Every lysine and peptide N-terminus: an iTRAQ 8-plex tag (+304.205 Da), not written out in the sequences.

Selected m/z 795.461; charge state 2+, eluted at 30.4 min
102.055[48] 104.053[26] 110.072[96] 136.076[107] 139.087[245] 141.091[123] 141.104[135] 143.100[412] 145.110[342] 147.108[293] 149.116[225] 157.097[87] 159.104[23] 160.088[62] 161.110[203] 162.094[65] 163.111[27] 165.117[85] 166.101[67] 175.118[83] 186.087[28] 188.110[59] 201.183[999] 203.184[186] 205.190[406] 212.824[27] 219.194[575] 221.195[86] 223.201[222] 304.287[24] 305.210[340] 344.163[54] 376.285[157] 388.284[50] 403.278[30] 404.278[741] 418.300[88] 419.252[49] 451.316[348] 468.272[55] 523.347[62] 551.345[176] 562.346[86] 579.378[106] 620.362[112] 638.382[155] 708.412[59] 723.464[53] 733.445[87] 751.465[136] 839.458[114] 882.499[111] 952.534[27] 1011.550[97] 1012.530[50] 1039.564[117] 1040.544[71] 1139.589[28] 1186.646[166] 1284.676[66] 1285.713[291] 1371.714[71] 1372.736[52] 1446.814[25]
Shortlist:
1. VFSIMEQK [almost certain]
Chemical formula: C58[13C]14H120N16[15N]2O19S
Cleavages seen: 7 of 7
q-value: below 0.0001
Order taken from the database: none
Annotation: 451.316 y1; 579.378 y2; 708.412 y3; 839.458 y4; 952.534 y5; 1039.564 y6; 1186.646 y7; 404.278 b1; 551.345 b2; 638.382 b3; 751.465 b4; 882.499 b5; 1011.550 b6; 1139.589 b7; 562.346 y2-NH3; 620.362 b3-H2O; 733.445 b4-H2O; 376.285 a1; 523.347 a2; 723.464 a4; 102.055 imm(E); 104.053 imm(M); 305.210 cleaved tag

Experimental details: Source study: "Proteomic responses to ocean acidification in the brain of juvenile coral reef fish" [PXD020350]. organism=Acanthochromis polyacanthus. Experimental condition: material: whole brain; time: juvenile, 5 weeks old; extract: protein, tryptic peptides, SCX fractionated; mixed channels: control and elevated CO2 (short-term, long-term, inter-generational) for sensitive and tolerant parental phenotypes. Protein digestion was performed with trypsin. The instrument in this experiment was Q Exactive HF.